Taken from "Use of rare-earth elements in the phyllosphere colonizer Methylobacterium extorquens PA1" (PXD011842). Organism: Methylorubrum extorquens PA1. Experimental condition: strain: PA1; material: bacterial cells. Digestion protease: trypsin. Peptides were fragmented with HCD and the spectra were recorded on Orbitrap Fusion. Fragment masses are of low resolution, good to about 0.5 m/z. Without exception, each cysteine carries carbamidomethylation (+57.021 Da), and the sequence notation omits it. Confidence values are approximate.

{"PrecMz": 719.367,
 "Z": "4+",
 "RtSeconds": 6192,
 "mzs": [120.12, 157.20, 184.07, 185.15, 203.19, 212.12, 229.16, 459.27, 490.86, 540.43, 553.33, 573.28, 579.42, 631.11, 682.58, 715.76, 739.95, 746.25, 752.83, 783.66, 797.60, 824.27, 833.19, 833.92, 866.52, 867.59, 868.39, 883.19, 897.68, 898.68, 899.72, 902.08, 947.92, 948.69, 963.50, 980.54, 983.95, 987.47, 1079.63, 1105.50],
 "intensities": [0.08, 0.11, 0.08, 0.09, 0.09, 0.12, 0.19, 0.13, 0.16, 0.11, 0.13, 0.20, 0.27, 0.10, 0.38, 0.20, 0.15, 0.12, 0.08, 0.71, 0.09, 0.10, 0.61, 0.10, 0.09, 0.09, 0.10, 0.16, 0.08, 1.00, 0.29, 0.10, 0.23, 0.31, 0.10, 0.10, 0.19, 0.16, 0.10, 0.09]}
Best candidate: NNPGGLLDQAVMVSDAFLDRGEIVSTR
Assignment confidence: 0.90
Modifications: none
Monoisotopic mass: 2873.4342 Da
Matched intensity: 64%
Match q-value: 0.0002
Protein's organism: Methylorubrum extorquens
Measured neutral mass: 2873.439 Da
Ions assigned: y8^2 = 459.27, y10^2 +LD = 573.28, y12^2 +AF = 682.58, y13^2 +D = 739.95, y14^2 +S = 783.66, y15^2 +V = 833.19, y16^2 +M = 898.68, y17^2 +V = 947.92, y18^2 +A = 983.95, y20^2 +DQ = 1105.50, b2 +NN = 229.16, b6 = 553.33, b10 = 980.54, b10^2 = 490.86, b11 +V = 1079.63, b11^2 = 540.43, y1-H2O = 157.20, b2-NH3 = 212.12, b10-NH3 = 963.50, imm F = 120.12